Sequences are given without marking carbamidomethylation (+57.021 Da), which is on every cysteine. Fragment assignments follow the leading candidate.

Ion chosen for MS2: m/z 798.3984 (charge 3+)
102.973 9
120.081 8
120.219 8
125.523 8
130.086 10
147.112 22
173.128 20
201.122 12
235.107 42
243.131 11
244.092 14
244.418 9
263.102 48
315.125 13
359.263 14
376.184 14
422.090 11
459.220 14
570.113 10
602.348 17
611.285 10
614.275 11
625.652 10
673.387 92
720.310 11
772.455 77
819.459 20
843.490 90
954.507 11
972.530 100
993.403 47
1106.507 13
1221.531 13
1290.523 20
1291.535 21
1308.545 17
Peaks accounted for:
| m/z | ion |
|---|---|
| 147.11 | y1 +K |
| 359.26 | y3 +VL |
| 602.35 | y5 +NE |
| 673.39 | y6 +A |
| 772.46 | y7 +V |
| 843.49 | y8 +A |
| 972.53 | y9 +E |
| 263.10 | b2 +N[+0.9840]F |
| 376.18 | b3 +L |
| 720.31 | b6 +TQD |
| 993.40 | b9 +SAD |
| 1106.51 | b10 +L |
| 1221.53 | b11 +D |
| 1308.55 | b12 +S |
| 130.09 | y1-NH3 |
| 459.22 | b4-H2O |
| 1291.54 | b12-NH3 |
| 235.11 | a2 |
| 173.13 | int. SI-CO |
| 201.12 | int. SI |
| 243.13 | int. IE |
| 244.09 | int. QD |
| 120.08 | F immonium |
Rank 1: N[+0.9840]FLTQDSADLDSIEAVANEVLK (confident)
Molecular formula: C103H165N25O40; Calculated mass: 2392.1646 Da; Mass error: +3.7 ppm; Explained intensity: 83%; Backbone bonds with an ion: 14 of 21; Taxon: Homo sapiens; Residues the ladder does not order: N1-F2, T4-D6, S7-D9, N18-E19, V20-L21

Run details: The sample material stems from Homo sapiens. Sample conditions: fraction: 07. Cleavage enzyme: trypsin. Fragmentation | HCD.